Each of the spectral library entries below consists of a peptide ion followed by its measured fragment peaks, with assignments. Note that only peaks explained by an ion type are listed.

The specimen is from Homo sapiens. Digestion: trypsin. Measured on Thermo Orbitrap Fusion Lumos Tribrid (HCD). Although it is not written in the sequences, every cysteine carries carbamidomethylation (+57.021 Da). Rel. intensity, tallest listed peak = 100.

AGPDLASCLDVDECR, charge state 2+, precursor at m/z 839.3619
127.09   6 internal GP-CO
129.07   2 b2
133.04   3 imm C(cam)
155.08   7 internal GP
157.13   3 internal LA-CO
158.09   3 y1-NH3
159.08   2 internal AS
175.12   15 y1
185.09   10 internal PD-CO
185.13   5 internal LA
198.12   3 a3
213.09   77 internal PD
226.12   4 b3
248.07   5 internal SC
270.11   50 internal GPD
301.10   3 internal ASC-H2O
318.12   11 y2-NH3
319.11   4 internal ASC
323.13   11 b4-H2O
326.17   24 internal PDL
335.15   37 y2
341.14   30 b4
361.15   2 internal SCL
383.19   8 internal GPDL
389.15   6 internal CLD
397.21   8 internal PDLA
405.11   2 internal DEC
426.23   35 a5
436.22   6 b5-H2O
446.18   5 y3-H2O
447.17   3 y3-NH3
454.23   12 b5
464.19   54 y3
476.18   6 internal SCLD
497.27   7 a6
507.25   4 b6-H2O
525.27   5 b6
562.19   5 y4-NH3
579.22   20 y4
660.28   2 y5-H2O
661.27   4 y5-NH3
678.29   64 y5
776.29   4 y6-NH3
793.31   36 y6
906.40   27 y7
1049.40   3 y8-NH3
1066.43   35 y8
1135.45   6 y9-H2O
1153.46   100 y9
1206.48   7 y10-H2O
1224.49   77 y10
1337.58   12 y11
1452.59   6 y12
Conf.: very high

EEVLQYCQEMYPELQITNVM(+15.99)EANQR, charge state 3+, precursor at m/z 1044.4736
136.08   61 imm Y
175.12   21 y1
231.10   14 a2
241.08   22 b2-H2O
259.09   38 b2
303.18   14 y2
340.15   22 b3-H2O
340.19   37 internal PEL
358.16   36 b3
417.22   38 y3
452.16   15 internal QYC
453.23   17 b4-H2O
468.25   44 internal PELQ
488.26   44 y4
599.29   14 b5
617.30   26 y5
700.34   41 y6-CH4SO
762.37   15 b6
764.34   40 y6
799.41   24 y7-CH4SO
913.45   45 y8-CH4SO
977.44   32 y8
1014.50   100 y9-CH4SO
1078.49   45 y9
1127.58   45 y10-CH4SO
1162.48   14 b9-NH3
1179.50   14 b9
1191.57   24 y10
1255.63   27 y11-CH4SO
1319.66   21 y11
Conf.: very high

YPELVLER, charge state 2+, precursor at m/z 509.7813
84.04   22 imm E-H2O
86.10   77 imm L/I
136.08   100 imm Y
175.12   48 y1
199.11   46 internal PE-CO
215.14   11 internal EL-CO
227.10   44 internal PE
233.13   14 a2
243.13   11 internal EL
261.12   11 b2
340.19   16 internal PEL
417.25   31 y3
428.25   48 y7++
516.31   31 y4
629.40   72 y5
758.44   56 y6
855.48   26 y7
Conf.: very high